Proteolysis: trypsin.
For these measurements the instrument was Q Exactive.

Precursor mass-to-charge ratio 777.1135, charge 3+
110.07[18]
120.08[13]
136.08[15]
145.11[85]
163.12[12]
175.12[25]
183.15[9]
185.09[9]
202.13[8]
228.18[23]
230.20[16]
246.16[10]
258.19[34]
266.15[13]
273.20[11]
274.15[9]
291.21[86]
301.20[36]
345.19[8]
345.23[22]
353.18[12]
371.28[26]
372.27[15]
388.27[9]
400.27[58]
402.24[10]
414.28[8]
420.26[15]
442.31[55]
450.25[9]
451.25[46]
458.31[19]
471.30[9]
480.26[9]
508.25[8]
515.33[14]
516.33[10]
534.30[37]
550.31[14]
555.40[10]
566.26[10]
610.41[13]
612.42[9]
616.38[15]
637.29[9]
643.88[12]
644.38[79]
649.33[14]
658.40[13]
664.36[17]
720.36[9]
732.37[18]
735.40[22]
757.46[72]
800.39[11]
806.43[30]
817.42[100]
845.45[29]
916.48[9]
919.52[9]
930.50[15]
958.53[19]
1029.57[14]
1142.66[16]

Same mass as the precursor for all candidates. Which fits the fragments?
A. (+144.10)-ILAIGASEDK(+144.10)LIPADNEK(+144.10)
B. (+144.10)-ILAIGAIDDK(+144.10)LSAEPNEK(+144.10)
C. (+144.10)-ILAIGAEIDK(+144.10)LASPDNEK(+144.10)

(+144.10)-ILAIGASEDK(+144.10)LIPADNEK(+144.10), candidate A. Series b and y, matched ions: 14 for A, 8 for B and 9 for C.

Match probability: 99%
Interpreted peaks:
whole tag	145.11
a1+	230.20
b1+	258.19
y1-H2O+	273.20
y1+	291.21
b2+	371.28
y2-H2O+	402.24
y2+	420.26
b3+	442.31
y3+	534.30
b4+	555.40
b5+	612.42
b10++	643.88
y4+	649.33
y9++	658.40
y5+	720.36
y6-NH3+	800.39
y6+	817.42
y7+	930.50